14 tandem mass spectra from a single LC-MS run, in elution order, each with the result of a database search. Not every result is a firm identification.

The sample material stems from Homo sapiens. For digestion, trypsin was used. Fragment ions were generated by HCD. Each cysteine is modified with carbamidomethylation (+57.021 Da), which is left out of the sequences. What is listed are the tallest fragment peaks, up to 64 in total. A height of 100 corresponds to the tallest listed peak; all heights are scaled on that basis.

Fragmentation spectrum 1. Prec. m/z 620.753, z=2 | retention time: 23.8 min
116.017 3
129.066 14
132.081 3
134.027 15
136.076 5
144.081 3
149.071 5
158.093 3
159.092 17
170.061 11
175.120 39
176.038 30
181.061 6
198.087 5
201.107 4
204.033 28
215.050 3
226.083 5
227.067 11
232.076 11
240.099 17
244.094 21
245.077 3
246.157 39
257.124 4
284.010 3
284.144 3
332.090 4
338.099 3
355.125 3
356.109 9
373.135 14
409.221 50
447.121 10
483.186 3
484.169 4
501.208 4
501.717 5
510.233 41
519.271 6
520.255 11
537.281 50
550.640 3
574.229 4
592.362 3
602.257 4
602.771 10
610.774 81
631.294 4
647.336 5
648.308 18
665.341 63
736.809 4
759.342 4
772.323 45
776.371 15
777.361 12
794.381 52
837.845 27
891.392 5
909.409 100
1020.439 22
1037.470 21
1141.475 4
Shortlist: {"[Carbamyl]-CQDEQQYAR": "fairly high, 90%"}
Mods: carbamylation on the N-terminus | Precursor neutral mass: 1239.491 Da
Peak assignments: 175.120 y1, 246.157 y2, 409.221 y3, 537.281 y4, 665.341 y5, 794.381 y6, 909.409 y7, 1037.470 y8, 158.093 y1-NH3, 519.271 y4-H2O, 520.255 y4-NH3, 648.308 y5-NH3, 776.371 y6-H2O, 777.361 y6-NH3, 891.392 y7-H2O, 1020.439 y8-NH3, 510.233 y8-H2O++, 227.067 internal DE-H2O, 244.094 internal QD, 245.077 internal DE, 257.124 internal QQ, 355.125 internal QDE-H2O, 373.135 internal QDE, 136.076 Imm-Y

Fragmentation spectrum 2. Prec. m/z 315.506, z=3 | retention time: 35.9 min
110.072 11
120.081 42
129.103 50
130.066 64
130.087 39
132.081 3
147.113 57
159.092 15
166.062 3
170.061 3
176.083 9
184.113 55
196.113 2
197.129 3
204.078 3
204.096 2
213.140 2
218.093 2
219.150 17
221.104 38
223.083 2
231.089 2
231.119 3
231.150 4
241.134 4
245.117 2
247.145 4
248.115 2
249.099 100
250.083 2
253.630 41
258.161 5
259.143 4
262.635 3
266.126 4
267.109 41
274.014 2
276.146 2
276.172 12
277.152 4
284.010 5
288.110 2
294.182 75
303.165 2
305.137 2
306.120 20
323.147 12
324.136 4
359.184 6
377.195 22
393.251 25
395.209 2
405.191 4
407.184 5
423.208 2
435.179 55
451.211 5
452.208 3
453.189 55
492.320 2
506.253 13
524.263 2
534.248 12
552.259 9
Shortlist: {"Q[Deamidated]HWVVFK": "high, 99%"}
Mods: deamidation on Q1 | Precursor neutral mass: 943.496 Da
Peak assignments: 147.113 y1, 294.182 y2, 393.251 y3, 197.129 y3++, 492.320 y4, 267.109 b2, 453.189 b3, 552.259 b4, 129.103 y1-H2O, 130.087 y1-NH3, 276.172 y2-H2O, 277.152 y2-NH3, 249.099 b2-H2O, 250.083 b2-NH3, 435.179 b3-H2O, 218.093 b3-H2O++, 534.248 b4-H2O, 524.263 a4, 219.150 internal VF-CO, 247.145 internal VF, 110.072 Imm-H, 120.081 Imm-F, 159.092 Imm-W

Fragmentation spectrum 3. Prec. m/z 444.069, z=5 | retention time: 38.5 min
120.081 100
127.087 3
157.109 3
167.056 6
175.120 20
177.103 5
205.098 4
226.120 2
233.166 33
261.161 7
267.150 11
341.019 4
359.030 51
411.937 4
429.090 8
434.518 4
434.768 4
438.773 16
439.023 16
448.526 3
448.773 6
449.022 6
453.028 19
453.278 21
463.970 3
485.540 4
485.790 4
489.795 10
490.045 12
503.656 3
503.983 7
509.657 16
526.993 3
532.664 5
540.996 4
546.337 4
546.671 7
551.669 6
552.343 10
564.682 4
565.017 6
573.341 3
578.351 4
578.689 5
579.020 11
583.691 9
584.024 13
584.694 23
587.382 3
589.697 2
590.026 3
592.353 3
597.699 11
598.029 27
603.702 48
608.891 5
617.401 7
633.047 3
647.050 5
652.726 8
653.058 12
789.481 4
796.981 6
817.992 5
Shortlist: {"LFFGPQHRPVILRLPNRR": "fairly high, 90%"}
Mods: none | Precursor neutral mass: 2215.309 Da
Peak assignments: 175.120 y1, 617.401 y10++, 411.937 y10+++, 463.970 y11+++, 509.657 y12+++, 552.343 y13+++, 584.694 y14+++, 603.702 y15+++, 652.726 y16+++, 261.161 b2, 157.109 y1-H2O, 608.891 y10-NH3++, 233.166 a2, 177.103 internal FG-CO, 205.098 internal FG, 226.120 internal PQ, 120.081 Imm-F, 653.058 y16+++ 13C

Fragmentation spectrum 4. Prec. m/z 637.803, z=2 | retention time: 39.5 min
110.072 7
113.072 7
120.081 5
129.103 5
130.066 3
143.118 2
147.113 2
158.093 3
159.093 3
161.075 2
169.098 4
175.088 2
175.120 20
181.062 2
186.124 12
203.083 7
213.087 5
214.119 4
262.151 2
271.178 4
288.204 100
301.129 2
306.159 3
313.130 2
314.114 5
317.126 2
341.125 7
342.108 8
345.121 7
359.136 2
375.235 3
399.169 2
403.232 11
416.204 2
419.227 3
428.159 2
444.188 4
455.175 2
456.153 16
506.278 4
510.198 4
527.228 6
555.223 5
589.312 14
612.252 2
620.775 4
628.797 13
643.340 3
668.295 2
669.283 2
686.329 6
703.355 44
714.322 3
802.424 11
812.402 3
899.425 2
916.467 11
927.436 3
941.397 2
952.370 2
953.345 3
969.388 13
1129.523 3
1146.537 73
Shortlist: {"[Carbamyl]-Q[Deamidated]WNVNWDIR": "high, 99%"}
Mods: carbamylation on the N-terminus and deamidation on Q1 | Precursor neutral mass: 1273.591 Da
Peak assignments: 175.120 y1, 288.204 y2, 403.232 y3, 589.312 y4, 703.355 y5, 802.424 y6, 916.467 y7, 359.136 b2, 158.093 y1-NH3, 271.178 y2-NH3, 686.329 y5-NH3, 341.125 b2-H2O, 342.108 b2-NH3, 456.153 b3-NH3, 555.223 b4-NH3, 969.388 b7-H2O, 628.797 prec-H2O++, 186.124 internal NV-CO, 214.119 internal NV, 301.129 internal WN, 159.093 Imm-W

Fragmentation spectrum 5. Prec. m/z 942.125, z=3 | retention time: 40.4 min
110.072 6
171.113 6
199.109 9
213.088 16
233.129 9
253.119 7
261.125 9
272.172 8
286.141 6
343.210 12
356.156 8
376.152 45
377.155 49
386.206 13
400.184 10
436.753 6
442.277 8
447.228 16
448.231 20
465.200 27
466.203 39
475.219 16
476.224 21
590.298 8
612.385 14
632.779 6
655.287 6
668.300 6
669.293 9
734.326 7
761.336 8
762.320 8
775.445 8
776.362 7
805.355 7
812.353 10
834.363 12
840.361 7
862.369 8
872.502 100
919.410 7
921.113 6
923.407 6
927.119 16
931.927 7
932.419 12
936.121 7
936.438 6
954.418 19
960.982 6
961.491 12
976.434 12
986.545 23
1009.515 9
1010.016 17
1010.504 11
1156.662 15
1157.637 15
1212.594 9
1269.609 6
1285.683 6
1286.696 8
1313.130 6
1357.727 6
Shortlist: {"[Acetyl]-TGSGGPGNHPHGPDASAEGLNPYGLVAPR": "fairly high, 90%"}
Mods: acetylation on the N-terminus | Precursor neutral mass: 2823.353 Da
Peak assignments: 272.172 y2, 343.210 y3, 442.277 y4, 612.385 y6, 775.445 y7, 872.502 y8, 436.753 y8++, 986.545 y9, 1156.662 y11, 1285.683 y12, 960.982 y19++, 1009.515 y20++, 761.336 b17-H2O++, 936.121 prec-H2O+++, 936.438 prec-NH3+++, 110.072 Imm-H, 961.491 y19++ 13C, 1010.016 y20++ 13C, 1286.696 y12 13C

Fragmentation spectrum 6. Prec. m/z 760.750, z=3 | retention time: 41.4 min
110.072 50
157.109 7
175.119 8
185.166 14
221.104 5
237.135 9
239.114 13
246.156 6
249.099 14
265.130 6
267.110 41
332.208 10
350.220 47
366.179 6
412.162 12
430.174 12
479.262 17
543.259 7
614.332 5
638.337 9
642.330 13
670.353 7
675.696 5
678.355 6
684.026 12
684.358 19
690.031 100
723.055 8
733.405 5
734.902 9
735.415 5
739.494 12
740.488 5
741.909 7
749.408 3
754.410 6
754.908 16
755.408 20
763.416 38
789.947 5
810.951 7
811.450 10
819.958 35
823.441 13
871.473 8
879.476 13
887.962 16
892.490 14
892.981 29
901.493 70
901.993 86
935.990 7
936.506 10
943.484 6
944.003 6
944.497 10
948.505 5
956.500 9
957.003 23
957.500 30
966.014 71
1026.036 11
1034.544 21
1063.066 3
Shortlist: {"IVHEYIGGYIFLSTRERAR": "fairly high, 90%"}
Mods: none | Precursor neutral mass: 2279.228 Da
Peak assignments: 175.119 y1, 246.156 y2, 734.902 y12++, 763.416 y13++, 819.958 y14++, 901.493 y15++, 966.014 y16++, 1034.544 y17++, 690.031 y17+++, 723.055 y18+++, 350.220 b3, 479.262 b4, 642.330 b5, 755.408 b6, 157.109 y1-H2O, 754.410 y13-H2O++, 754.908 y13-NH3++, 810.951 y14-H2O++, 811.450 y14-NH3++, 892.490 y15-H2O++, 892.981 y15-NH3++, 957.003 y16-H2O++, 957.500 y16-NH3++, 1026.036 y17-NH3++, 332.208 b3-H2O, 185.166 a2, 614.332 a5, 237.135 internal VH, 239.114 internal HE-CO, 249.099 internal HE-H2O, 267.110 internal HE, 366.179 internal VHE, 412.162 internal HEY-H2O, 430.174 internal HEY, 543.259 internal HEYI, 110.072 Imm-H, 901.993 y15++ 13C

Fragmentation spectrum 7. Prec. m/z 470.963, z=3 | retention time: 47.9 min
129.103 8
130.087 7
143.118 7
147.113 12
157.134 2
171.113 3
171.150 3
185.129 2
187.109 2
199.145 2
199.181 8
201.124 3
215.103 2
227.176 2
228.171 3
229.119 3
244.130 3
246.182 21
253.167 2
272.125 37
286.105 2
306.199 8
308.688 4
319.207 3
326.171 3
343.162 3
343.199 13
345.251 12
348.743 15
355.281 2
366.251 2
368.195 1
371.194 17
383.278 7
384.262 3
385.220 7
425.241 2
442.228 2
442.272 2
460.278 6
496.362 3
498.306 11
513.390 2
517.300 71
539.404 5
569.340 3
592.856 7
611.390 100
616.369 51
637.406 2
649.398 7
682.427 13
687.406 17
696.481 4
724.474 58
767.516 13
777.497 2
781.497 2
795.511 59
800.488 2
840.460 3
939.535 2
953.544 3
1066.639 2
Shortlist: {"LIRIDLAVGDVVK": "high, 99%"}
Mods: none | Precursor neutral mass: 1409.867 Da
Peak assignments: 147.113 y1, 246.182 y2, 345.251 y3, 460.278 y4, 517.300 y5, 616.369 y6, 308.688 y6++, 687.406 y7, 800.488 y8, 592.856 y11++, 649.398 y12++, 227.176 b2, 383.278 b3, 496.362 b4, 611.390 b5, 306.199 b5++, 724.474 b6, 795.511 b7, 1066.639 b10, 129.103 y1-H2O, 130.087 y1-NH3, 228.171 y2-H2O, 442.272 y4-H2O, 366.251 b3-NH3, 777.497 b7-H2O, 199.181 a2, 355.281 a3, 696.481 a6, 767.516 a7, 143.118 internal AV-CO, 157.134 internal LA-CO, 171.113 internal AV, 171.150 internal VV-CO, 185.129 internal LA, 187.109 internal DV-CO, 199.145 internal VV, 201.124 internal ID-CO, 215.103 internal DV, 229.119 internal ID, 272.125 internal VGD, 343.162 internal AVGD, 371.194 internal VGDV, 385.220 internal RID, 498.306 internal IRID

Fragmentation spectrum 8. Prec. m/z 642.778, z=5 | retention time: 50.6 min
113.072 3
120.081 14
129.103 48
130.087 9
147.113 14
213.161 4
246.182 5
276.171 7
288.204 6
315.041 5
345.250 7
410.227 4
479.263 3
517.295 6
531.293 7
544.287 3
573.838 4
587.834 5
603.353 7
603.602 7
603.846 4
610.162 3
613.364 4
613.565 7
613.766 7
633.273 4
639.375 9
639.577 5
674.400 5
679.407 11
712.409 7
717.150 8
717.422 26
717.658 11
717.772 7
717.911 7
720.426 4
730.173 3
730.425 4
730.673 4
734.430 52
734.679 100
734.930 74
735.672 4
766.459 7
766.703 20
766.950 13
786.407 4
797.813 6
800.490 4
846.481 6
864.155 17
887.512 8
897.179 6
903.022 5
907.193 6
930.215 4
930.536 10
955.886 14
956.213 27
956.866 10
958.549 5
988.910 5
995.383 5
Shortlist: {"FKGSRKDEILGIANNRLIRIDLAVGDVVK": "fairly high, 90%"}
Mods: none | Precursor neutral mass: 3208.854 Da
Peak assignments: 147.113 y1, 246.182 y2, 345.250 y3, 517.295 y5, 800.490 y8, 679.407 y19+++, 797.813 y22+++, 613.364 y28^5, 276.171 b2, 410.227 b7++, 531.293 b9++, 587.834 b10++, 129.103 y1-H2O, 130.087 y1-NH3, 639.375 prec-NH3^5, 120.081 Imm-F, 613.565 y28^5 13C, 613.766 y28^5 13C2, 639.577 prec-NH3^5 13C

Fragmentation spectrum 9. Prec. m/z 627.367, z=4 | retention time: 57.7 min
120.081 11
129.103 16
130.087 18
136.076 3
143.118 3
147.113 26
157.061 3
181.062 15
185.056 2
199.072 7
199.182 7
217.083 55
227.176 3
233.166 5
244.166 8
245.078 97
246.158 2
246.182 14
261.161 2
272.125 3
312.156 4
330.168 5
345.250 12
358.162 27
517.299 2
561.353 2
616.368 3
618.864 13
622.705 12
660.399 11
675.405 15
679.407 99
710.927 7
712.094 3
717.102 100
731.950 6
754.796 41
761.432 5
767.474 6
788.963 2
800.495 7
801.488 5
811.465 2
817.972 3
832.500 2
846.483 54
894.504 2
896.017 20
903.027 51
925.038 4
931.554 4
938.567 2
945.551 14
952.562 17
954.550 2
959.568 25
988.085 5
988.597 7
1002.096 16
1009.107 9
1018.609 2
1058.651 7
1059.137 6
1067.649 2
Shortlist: {"DEILGIANNRLIRIDLAVGDVVK": "high, 99%"}
Mods: none | Precursor neutral mass: 2505.439 Da
Peak assignments: 147.113 y1, 246.182 y2, 345.250 y3, 517.299 y5, 616.368 y6, 800.495 y8, 622.705 y17+++, 660.399 y18+++, 1018.609 y19++, 679.407 y19+++, 717.102 y20+++, 754.796 y21+++, 245.078 b2, 358.162 b3, 129.103 y1-H2O, 130.087 y1-NH3, 832.500 y15-NH3++, 925.038 y17-NH3++, 217.083 a2, 330.168 a3, 199.182 internal IL-CO, 227.176 internal IL, 272.125 internal VGD

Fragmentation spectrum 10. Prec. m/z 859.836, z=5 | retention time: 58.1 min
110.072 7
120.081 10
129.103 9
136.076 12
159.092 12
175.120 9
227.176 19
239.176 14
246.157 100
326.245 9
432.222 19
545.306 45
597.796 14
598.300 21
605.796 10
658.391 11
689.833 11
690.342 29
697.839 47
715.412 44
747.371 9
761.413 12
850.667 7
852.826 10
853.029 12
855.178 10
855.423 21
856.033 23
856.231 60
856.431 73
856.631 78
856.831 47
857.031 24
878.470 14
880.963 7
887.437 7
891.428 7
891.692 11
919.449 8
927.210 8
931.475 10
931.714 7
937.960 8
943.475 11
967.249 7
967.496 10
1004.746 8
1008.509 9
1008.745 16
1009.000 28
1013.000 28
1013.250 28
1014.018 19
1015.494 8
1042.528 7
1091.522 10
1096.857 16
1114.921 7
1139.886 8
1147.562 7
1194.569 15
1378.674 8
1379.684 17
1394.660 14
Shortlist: {"QDWSDHAIWWEQKRQWLLQTHWTLDKYGILADAR as its M+1 isotope": "very low, 35%", "QDWSDHAIWWEQKRQWLLQ[Deamidated]THWTLDKYGILADAR": "very low, 25%", "QDWSDHAIWWEQKRQ[Deamidated]WLLQTHWTLDKYGILADAR": "very low, 10%", "QDWSDHAIWWEQ[Deamidated]KRQWLLQTHWTLDKYGILADAR": "very low, 10%"}
Precursor neutral mass: 4294.144 Da (M+1 peak)
Peak assignments for the leading candidate: 175.120 y1, 246.157 y2, 432.222 y4, 545.306 y5, 658.391 y6, 715.412 y7, 878.470 y8, 761.413 y13++, 1147.562 b17++, 1378.674 b21-NH3++, 856.033 prec-H2O^5, 856.231 prec-NH3^5, 110.072 Imm-H, 136.076 Imm-Y, 159.092 Imm-W, 856.431 prec-NH3^5 13C, 856.631 prec-NH3^5 13C2, 856.831 prec-NH3^5 13C3

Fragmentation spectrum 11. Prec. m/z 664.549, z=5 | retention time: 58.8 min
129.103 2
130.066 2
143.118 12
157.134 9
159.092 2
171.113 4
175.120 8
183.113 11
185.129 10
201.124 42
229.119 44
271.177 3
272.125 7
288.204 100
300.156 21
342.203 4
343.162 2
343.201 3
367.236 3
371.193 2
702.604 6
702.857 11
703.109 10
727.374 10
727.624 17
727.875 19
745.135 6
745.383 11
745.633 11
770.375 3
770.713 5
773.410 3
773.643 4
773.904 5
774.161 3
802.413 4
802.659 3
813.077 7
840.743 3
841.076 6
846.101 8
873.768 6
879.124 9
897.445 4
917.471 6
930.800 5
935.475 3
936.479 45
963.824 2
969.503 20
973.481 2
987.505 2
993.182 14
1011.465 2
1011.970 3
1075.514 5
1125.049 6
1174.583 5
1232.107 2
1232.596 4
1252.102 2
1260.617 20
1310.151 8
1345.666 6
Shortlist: {"IDLAVGDVVKTWRFSNMRQWNVNWDIR": "fairly high, 90%"}
Mods: none | Precursor neutral mass: 3317.709 Da
Peak assignments: 175.120 y1, 288.204 y2, 770.375 y17+++, 813.077 y18+++, 846.101 y19+++, 879.124 y20+++, 917.471 y21+++, 936.479 y22+++, 969.503 y23+++, 993.182 y24+++, 229.119 b2, 342.203 b3, 271.177 y2-NH3, 201.124 a2, 143.118 internal AV-CO, 157.134 internal LA-CO, 171.113 internal AV, 185.129 internal LA, 272.125 internal VGD, 300.156 internal DLA, 343.162 internal AVGD, 371.193 internal VGDV, 159.092 Imm-W, 770.713 y17+++ 13C

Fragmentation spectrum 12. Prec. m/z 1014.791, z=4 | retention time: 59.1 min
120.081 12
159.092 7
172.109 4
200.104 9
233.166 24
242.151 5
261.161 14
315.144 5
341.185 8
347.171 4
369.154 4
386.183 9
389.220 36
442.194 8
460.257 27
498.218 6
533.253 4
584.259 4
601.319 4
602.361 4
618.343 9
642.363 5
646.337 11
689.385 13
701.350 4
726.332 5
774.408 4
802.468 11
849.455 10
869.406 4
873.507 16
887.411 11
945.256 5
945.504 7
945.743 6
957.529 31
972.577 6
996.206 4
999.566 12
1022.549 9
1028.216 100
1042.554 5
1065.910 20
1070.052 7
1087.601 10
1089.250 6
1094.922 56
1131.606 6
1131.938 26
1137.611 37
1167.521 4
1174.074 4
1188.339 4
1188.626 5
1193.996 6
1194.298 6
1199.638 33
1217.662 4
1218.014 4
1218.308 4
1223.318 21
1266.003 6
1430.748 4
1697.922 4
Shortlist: {"FIQAWQSLPDFGISYVMVRFKGSRKDEILGIANNR": "fairly high, 90%"}
Mods: none | Precursor neutral mass: 4055.135 Da
Peak assignments: 999.566 y9, 957.529 y25+++, 1028.216 y27+++, 1065.910 y28+++, 1094.922 y29+++, 1137.611 y30+++, 1199.638 y31+++, 1223.318 y32+++, 1266.003 y33+++, 261.161 b2, 389.220 b3, 460.257 b4, 646.337 b5, 386.183 y3-NH3, 233.166 a2, 618.343 a5, 172.109 internal QA-CO, 200.104 internal QA, 242.151 internal IQ, 315.144 internal WQ, 120.081 Imm-F, 159.092 Imm-W

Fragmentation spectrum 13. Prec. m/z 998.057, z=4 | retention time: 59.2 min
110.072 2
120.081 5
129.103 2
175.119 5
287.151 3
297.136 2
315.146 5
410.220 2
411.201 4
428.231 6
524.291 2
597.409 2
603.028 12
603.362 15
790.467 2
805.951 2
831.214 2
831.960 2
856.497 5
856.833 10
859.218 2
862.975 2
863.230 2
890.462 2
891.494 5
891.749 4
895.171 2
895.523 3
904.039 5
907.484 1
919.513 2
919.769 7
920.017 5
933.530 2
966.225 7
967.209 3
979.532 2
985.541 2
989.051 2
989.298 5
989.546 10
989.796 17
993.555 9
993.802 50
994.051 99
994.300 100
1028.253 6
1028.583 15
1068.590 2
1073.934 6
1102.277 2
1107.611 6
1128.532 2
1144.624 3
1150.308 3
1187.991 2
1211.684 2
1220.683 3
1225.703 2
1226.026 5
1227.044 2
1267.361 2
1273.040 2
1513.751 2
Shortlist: {"QWLLQTHWTLDKYGILADARLFFGPQHRPVILR": "fairly high, 90%"}
Mods: none | Precursor neutral mass: 3988.199 Da
Peak assignments: 175.119 y1, 597.409 y5, 790.467 y13++, 904.039 y15++, 603.028 y15+++, 856.497 y22+++, 966.225 y25+++, 1028.253 y26+++, 1073.934 y27+++, 1107.611 y28+++, 1150.308 y29+++, 1187.991 y30+++, 1225.703 y31+++, 315.146 b2, 428.231 b3, 907.484 b7, 895.523 y15-NH3++, 1211.684 y21-NH3++, 297.136 b2-H2O, 410.220 b3-H2O, 411.201 b3-NH3, 524.291 b4-NH3, 890.462 b7-NH3, 287.151 a2, 993.555 prec-H2O++++, 993.802 prec-NH3++++, 110.072 Imm-H, 120.081 Imm-F, 603.362 y15+++ 13C, 856.833 y22+++ 13C, 994.051 prec-NH3++++ 13C, 994.300 prec-NH3++++ 13C2, 1028.583 y26+++ 13C

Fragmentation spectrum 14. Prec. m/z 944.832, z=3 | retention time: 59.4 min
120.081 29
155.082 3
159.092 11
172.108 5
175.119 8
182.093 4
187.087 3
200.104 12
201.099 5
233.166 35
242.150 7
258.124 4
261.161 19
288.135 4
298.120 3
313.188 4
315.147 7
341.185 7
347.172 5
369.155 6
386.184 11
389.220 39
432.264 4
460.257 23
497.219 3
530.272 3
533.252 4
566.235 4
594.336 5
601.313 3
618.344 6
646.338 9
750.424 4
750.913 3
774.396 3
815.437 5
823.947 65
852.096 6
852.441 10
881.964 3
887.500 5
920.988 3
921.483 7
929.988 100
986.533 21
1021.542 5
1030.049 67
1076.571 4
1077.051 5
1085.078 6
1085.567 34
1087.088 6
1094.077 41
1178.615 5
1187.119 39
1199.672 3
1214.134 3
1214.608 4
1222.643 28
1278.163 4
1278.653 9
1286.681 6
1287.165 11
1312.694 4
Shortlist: {"FIQAWQSLPDFGISYVMVRFKGSR": "fairly high, 90%"}
Mods: none | Precursor neutral mass: 2831.474 Da
Peak assignments: 175.119 y1, 594.336 y5, 823.947 y14++, 929.988 y16++, 986.533 y17++, 1030.049 y18++, 1094.077 y19++, 1187.119 y20++, 1222.643 y21++, 261.161 b2, 389.220 b3, 460.257 b4, 646.338 b5, 774.396 b6, 1312.694 y11-NH3, 815.437 y14-NH3++, 920.988 y16-H2O++, 921.483 y16-NH3++, 1021.542 y18-NH3++, 1085.078 y19-H2O++, 1085.567 y19-NH3++, 1178.615 y20-NH3++, 1278.163 y22-NH3++, 233.166 a2, 432.264 a4, 618.344 a5, 172.108 internal QA-CO, 200.104 internal QA, 242.150 internal IQ, 258.124 internal AW, 313.188 internal IQA, 315.147 internal WQ, 386.184 internal QAW, 120.081 Imm-F, 159.092 Imm-W